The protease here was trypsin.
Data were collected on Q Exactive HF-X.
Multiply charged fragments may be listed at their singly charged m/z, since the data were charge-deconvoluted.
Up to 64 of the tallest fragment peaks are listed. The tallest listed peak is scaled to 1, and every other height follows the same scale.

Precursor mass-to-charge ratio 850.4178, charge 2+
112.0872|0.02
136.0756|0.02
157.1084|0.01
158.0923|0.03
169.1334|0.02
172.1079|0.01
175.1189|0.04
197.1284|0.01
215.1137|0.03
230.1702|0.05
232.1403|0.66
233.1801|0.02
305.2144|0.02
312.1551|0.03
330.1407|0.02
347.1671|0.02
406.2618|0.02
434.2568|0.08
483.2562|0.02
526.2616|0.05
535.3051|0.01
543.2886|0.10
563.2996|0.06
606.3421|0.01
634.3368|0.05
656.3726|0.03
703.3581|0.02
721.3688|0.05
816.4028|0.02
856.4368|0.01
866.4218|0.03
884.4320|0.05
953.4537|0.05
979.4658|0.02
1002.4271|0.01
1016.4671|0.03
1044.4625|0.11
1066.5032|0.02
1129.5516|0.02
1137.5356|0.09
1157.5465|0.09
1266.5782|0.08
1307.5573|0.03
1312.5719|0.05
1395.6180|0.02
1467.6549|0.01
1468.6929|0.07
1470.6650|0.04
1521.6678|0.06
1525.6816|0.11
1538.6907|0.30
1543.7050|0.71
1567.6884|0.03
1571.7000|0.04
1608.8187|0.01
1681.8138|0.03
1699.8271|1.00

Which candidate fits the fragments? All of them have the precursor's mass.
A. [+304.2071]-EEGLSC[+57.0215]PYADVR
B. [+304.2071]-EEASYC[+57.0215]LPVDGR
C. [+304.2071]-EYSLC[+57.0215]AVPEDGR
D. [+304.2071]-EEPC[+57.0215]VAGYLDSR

Best fit: B
Count the b and y ions that match: 5 for A, 18 for B, 7 for C and 5 for D.

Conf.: secure
Annotated peaks: 112.0872 imm(R-NH3), 136.0756 imm(Y), 157.1084 y1-H2O, 158.0923 y1-NH3, 169.1334 int PV-CO, 175.1189 y1, 197.1284 int PV, 215.1137 y2-NH3, 232.1403 y2, 305.2144 whole tag, 312.1551 int PVD, 330.1407 y3-NH3, 347.1671 y3, 406.2618 a1, 434.2568 b1, 526.2616 y5-NH3, 535.3051 a2, 543.2886 y5, 563.2996 b2, 606.3421 a3, 634.3368 b3, 656.3726 y6, 703.3581 b4-H2O, 721.3688 b4, 816.4028 y7, 856.4368 a5, 866.4218 b5-H2O, 884.4320 b5, 979.4658 y8, 1016.4671 a6, 1044.4625 b6, 1066.5032 y9, 1129.5516 a7, 1137.5356 y10, 1157.5465 b7, 1266.5782 y11, 1468.6929 b10, 1699.8271 precursor